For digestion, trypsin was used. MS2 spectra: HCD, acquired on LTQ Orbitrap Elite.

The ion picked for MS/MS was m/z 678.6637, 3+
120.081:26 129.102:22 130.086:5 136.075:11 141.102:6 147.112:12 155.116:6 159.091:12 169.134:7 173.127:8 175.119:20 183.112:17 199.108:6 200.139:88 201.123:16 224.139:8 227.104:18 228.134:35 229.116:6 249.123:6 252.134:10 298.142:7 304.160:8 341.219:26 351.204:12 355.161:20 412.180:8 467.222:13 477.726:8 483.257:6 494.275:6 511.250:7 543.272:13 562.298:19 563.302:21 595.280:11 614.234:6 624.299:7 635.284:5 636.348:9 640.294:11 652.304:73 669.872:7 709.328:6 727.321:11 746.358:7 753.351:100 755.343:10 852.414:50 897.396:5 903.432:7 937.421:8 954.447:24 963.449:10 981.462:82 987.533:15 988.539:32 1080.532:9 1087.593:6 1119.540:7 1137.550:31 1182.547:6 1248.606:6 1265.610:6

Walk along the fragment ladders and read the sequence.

Precursor m/z 678.6637 at 3+ works out to 2032.969 Da neutral mass.

The y ions, taken from the C-terminus, build up from water plus a proton (19.018):
y1 175.119: +156.101 = R
y2 304.160: +129.041 = E
y3 467.222: +163.062 = Y
y4 595.280: +128.058 = Q
y5 652.304: +57.024 = G
y6 753.351: +101.047 = T
y7 852.414: +99.063 = V
y8 981.462: +129.048 = E
y9 1080.532: +99.070 = V
y10 1137.550: +57.018 = G
y11 1265.610: +128.060 = Q
What remains between the final y ion and the whole peptide (MH+)? 768.37 = unidentified residues

b series, N-terminal residue first, counted from a proton (1.007):
b2 228.134: +227.127 = a gap that fits A + R, or L/I + N, or Q + V (order open)
b3 341.219: +113.085 = L/I
b5 543.272: +202.053 = a gap that fits D + S (order open)
b 954.447: +411.175 = unidentified residues
b 1182.547: +228.100 = a gap that fits D + L/I, or E + V, or M + P, or N + N (order open)

The complement of y 1265.610 lies 226.10 from b 543.272: a gap that fits E + P (order open)

The steps fix (227.127 Da)L(202.053 Da)(226.10 Da)QGVEVTGQYER, where a mass stands for residues that they leave open. Mass does not tell L from I, so L stands for either.

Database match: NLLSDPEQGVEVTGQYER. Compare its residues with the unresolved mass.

227.127: NL, 227.127 by calculation
202.053: SD, 202.059 by calculation
226.10: PE, 226.095 by calculation
The peptide's calculated mass is 2032.970 Da.

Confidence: 99%
What each peak is:
136.075  Imm-Y
173.127  int(LS-CO)
175.119  y1
183.112  int(LS-H2O)
199.108  int(PE-CO)
200.139  a2
201.123  int(LS)
227.104  int(PE)
228.134  b2
229.116  int(VE)
298.142  y4^2
304.160  y2
341.219  b3
355.161  int(PEQ)
412.180  int(PEQG)
467.222  y3
511.250  int(PEQGV)
543.272  b5
595.280  y4
624.299  y11-H2O^2
635.284  y5-NH3
640.294  int(PEQGVE)
652.304  y5
746.358  y13^2
753.351  y6
852.414  y7
937.421  b9-NH3
954.447  b9
963.449  y8-H2O
981.462  y8
1080.532  y9
1119.540  y10-H2O
1137.550  y10
1182.547  b11
1248.606  y11-NH3
1265.610  y11